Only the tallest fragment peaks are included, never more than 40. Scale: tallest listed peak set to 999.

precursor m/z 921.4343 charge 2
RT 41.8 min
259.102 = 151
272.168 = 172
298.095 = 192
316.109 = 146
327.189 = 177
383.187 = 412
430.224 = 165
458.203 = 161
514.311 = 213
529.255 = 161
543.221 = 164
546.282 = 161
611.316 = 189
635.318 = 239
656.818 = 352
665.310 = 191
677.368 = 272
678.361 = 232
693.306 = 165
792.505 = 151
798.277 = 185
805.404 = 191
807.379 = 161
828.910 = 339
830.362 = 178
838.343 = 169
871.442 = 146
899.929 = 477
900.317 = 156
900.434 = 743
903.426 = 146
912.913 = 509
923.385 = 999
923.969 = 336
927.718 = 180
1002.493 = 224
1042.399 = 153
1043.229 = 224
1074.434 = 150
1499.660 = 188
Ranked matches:
- ADLTEYFSTHYK(carb)APR, probability 80%
- none of these, probability 20%
Assigned peaks: 272.17 is y2 +PR, 514.31 is y4 +K(carb)A, 677.37 is y5 +Y, 1002.49 is y8 +STH, 656.82 is y10++ +YF, 693.31 is b6, 1499.66 is b12, 383.19 is b4-H2O, 665.31 is a6, 912.91 is precursor-NH3++

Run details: The sample: organism: Macaca fascicularis; material: sperm. Enzyme: trypsin. Instrument: timsTOF Pro.